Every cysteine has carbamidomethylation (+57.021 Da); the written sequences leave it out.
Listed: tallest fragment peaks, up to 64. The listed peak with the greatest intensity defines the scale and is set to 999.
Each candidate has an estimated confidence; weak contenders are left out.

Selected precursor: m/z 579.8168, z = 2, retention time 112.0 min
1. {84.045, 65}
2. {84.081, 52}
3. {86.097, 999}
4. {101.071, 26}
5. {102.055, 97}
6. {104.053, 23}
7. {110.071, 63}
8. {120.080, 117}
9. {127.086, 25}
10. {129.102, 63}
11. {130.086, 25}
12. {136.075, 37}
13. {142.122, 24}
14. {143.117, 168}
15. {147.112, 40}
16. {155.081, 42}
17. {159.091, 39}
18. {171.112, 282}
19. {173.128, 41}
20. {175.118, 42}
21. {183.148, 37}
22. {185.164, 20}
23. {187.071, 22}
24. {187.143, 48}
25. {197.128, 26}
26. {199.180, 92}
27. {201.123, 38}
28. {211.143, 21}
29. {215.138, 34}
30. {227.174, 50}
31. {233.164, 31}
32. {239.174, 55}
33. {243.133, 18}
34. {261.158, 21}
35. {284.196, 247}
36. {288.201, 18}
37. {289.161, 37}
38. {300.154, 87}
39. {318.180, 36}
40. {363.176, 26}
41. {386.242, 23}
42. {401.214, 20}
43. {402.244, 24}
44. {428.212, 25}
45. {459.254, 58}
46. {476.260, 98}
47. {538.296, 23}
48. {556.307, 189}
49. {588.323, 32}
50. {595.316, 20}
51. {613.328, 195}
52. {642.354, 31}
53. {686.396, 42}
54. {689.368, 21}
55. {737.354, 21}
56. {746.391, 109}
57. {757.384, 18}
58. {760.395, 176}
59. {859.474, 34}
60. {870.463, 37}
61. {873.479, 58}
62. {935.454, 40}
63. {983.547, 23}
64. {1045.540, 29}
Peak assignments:
175.118: y1+
289.161: y3+
402.244: y4+
588.323: y5+
689.368: y6+
746.391: y7+
859.474: y8+
1045.540: y10+
171.112: b2+
300.154: b3+
757.384: b7+
870.463: b8+
143.117: a2+
187.071: int GE
215.138: int EL-CO
243.133: int EL
401.214: int TWL
84.045: imm. E-H2O
86.097: imm. L/I
102.055: imm. E
159.091: imm. W
Plausible peptides:
1. LGELGTWLGGR	near certain
Modified residues: none
Formula: C52H83N15O15
Precursor mass error: -0.2 ppm
Backbone bonds with an ion: 9 of 10
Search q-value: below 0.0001
Neutral mass: 1157.619 Da
Stretches of unproven order: none
Another precursor seems to contribute: GILLFGPPGTGK (2+, m/z 578.84): y1+ 147.112, b3+ 284.196, y5+ 459.254, y6+ 556.307, y7+ 613.328, y8+ 760.395, y9+ 873.479

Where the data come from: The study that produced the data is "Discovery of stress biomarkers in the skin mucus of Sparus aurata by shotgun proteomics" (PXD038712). organism=Sparus aurata. Sample details: material: skin mucus; treatment: hypoxia. Protease for the digest: trypsin. The instrument in this experiment was Q Exactive.